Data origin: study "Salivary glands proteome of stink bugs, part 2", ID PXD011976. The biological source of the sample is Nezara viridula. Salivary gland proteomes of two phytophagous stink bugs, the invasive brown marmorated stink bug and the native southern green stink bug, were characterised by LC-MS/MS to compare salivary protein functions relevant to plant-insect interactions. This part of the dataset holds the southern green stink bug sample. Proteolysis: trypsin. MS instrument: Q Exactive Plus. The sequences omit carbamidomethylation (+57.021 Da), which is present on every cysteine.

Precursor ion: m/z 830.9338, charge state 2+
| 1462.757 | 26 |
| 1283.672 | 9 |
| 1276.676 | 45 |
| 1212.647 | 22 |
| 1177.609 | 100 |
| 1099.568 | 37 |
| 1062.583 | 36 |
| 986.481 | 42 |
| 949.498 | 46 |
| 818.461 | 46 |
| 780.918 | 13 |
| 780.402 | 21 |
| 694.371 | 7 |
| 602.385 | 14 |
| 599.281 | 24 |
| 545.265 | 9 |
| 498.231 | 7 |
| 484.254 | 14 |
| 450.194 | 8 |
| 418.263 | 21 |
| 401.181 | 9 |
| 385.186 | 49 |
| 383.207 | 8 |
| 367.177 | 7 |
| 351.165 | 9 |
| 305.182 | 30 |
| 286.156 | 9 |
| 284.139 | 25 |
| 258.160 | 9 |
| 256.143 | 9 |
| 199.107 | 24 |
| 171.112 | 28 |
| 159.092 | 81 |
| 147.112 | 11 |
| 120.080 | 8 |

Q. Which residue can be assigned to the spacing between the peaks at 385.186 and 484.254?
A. The peaks are 99.068 apart, matching valine (V) with residue mass 99.068.

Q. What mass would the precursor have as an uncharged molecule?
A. Multiplying (m/z − 1.00728) by 2 gives a neutral mass of 1659.853 Da.

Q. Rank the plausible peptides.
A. TPWVDLMTDALISAK, 99%

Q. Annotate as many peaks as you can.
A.
* 147.112 = y1 +K
* 305.182 = y3 +SA
* 418.263 = y4 +I
* 602.385 = y6 +AL
* 818.461 = y8 +TD
* 949.498 = y9 +M
* 1062.583 = y10 +L
* 1177.609 = y11 +D
* 1276.676 = y12 +V
* 1462.757 = y13 +W
* 780.402 = y14(2+) +P
* 199.107 = b2 +TP
* 385.186 = b3 +W
* 484.254 = b4 +V
* 599.281 = b5 +D
* 367.177 = b3-18
* 171.112 = a2
* 256.143 = internal PW-28
* 258.160 = internal WV-28
* 284.139 = internal PW
* 286.156 = internal WV
* 383.207 = internal PWV
* 401.181 = internal WVD
* 498.231 = internal PWVD
* 159.092 = imm(W)
Looks chimeric with: SSGFALIYETLDFAK, charge 2, m/z 831.42; its peaks: b5 450.194, y6 694.371, y8 986.481, y9 1099.568, y10 1212.647